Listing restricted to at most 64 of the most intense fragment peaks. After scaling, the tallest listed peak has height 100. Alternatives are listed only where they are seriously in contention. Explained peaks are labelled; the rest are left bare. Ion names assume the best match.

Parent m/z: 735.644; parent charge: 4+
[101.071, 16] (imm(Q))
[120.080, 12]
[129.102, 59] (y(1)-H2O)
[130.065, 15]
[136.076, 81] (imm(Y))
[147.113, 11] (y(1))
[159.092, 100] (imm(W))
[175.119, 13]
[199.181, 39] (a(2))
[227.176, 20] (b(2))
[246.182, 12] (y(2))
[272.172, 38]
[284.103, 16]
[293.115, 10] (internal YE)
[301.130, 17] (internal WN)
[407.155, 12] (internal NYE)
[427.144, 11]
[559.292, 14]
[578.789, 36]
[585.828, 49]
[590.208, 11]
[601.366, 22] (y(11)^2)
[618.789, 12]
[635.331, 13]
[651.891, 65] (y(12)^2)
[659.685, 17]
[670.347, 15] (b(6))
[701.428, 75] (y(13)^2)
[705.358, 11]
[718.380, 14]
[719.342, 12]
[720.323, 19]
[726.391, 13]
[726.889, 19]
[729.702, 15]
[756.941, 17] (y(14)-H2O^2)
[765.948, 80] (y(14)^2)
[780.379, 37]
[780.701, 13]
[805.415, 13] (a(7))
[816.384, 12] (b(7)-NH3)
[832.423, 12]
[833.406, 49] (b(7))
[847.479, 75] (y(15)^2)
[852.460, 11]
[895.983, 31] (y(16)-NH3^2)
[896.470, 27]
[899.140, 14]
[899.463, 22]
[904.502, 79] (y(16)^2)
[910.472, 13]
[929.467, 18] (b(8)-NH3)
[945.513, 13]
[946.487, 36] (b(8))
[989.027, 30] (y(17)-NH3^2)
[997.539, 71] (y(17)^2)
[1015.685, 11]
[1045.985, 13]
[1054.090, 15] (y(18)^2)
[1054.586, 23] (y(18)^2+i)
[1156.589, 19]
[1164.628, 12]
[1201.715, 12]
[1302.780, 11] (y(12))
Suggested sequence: ILQEEGYIWNYEVTGEGSKKQIKVK
Conf.: 0.99
Modifications: none
Molecular formula: C134H211N33O41
Theoretical neutral mass: 2938.5440 Da
Intensity explained: 66%
Cleavages seen: 12 of 24
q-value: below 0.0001
Protein: Small ribosomal subunit protein uS8 (rpsH, B2UQM4)
Residues: 40-64
Residues whose order the peaks leave open: Q3-G6, G15-K23

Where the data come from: Origin (species): Akkermansia muciniphila ATCC BAA-835. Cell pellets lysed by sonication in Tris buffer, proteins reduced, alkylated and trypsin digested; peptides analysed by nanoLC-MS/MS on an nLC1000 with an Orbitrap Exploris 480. Experimental condition: strain: MucT (ATCC BAA-835); material: cells; medium: basal medium; treatment: vehicle control; time: 12 h. Protease for the digest: trypsin. Acquired on Orbitrap Exploris 480 with HCD.